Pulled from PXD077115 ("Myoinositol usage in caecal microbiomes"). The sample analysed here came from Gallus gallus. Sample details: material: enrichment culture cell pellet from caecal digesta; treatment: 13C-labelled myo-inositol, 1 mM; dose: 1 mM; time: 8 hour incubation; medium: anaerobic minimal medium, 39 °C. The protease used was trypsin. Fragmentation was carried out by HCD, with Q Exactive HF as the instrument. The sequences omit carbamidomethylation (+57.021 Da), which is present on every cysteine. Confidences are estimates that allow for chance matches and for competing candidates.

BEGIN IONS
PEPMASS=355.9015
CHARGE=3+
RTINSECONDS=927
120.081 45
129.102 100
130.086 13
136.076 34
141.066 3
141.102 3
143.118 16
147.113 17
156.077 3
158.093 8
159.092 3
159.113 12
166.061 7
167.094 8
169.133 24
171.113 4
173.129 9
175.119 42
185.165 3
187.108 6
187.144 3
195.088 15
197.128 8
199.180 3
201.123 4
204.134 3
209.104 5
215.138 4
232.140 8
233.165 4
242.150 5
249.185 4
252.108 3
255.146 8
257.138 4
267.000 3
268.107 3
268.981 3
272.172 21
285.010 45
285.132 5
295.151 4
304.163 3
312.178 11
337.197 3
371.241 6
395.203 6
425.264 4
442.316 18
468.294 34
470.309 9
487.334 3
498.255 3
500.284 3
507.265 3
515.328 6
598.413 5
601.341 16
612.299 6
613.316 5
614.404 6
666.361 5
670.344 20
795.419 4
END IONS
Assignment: RLSLKPVPR, probability 99%
Chemical formula: C48H88N16O11
Calculated monoisotopic mass: 1064.6818 Da
Explained intensity: 21%
Cleavages seen: 5 of 8
From protein: Peroxisomal bifunctional enzyme (EHHADH, A0A8V1A248)
Position in protein: 195-203
Order taken from the database: R1-L4
Fragment ions:
175.119	y1
468.294	y4
272.172	y2
442.316	a4
470.309	b4
255.146	y2-17
158.093	y1-17
371.241	y3